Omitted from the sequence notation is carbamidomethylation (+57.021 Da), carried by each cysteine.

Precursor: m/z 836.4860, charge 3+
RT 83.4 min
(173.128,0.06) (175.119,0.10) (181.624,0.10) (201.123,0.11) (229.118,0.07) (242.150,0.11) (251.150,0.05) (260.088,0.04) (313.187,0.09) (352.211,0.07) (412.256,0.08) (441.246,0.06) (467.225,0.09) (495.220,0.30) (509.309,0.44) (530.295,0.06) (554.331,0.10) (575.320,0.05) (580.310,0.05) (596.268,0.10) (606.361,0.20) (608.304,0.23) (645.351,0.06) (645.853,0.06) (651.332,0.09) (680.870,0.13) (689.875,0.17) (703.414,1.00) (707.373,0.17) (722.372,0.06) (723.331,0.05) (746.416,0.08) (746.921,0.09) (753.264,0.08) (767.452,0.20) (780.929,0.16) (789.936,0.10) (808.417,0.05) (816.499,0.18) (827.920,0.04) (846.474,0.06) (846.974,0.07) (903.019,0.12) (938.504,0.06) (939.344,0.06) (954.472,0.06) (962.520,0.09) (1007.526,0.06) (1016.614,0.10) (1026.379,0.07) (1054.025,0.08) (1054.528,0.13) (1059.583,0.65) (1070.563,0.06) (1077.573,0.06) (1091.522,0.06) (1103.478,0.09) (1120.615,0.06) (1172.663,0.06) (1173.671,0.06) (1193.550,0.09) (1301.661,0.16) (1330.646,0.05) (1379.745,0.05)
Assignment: GALAQLGRPPSASTALSLLPPPPPAK - confident, 99%
Molecular formula: C114H191N31O32
Theoretical neutral mass: 2506.4271 Da
Error: +3.6 ppm
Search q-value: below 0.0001
Neutral mass: 2506.436 Da
Labelled peaks:
* 201.123 = y2-NH3+
* 242.150 = b3+
* 313.187 = b4+
* 352.211 = y7++
* 412.256 = y4+
* 441.246 = b5+
* 509.309 = y5+
* 554.331 = b6+
* 606.361 = y6+
* 645.351 = b14-H2O++
* 645.853 = b14-H2O++ isotope
* 680.870 = b15-H2O++
* 689.875 = b15++
* 703.414 = y7+
* 746.416 = b16++
* 746.921 = b16++ isotope
* 767.452 = b8+
* 780.929 = b17-H2O++
* 789.936 = b17++
* 816.499 = y8+
* 846.474 = b18++
* 846.974 = b18++ isotope
* 903.019 = b19++
* 1016.614 = y10+
* 1172.663 = b25-NH3++

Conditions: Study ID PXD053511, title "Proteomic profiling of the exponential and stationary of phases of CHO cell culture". Sample organism: Cricetulus griseus. Sample conditions: strain: CHO-K1GS (non-antibody producing); material: cell pellet; medium: CD FortiCHO with 4 mM L-glutamine; treatment: cycloheximide before harvest; dose: 100 µg/ml for 5 min; time: 96 h (exponential phase). Digestion of the proteins employed trypsin. Run on Orbitrap Eclipse, fragmented with HCD.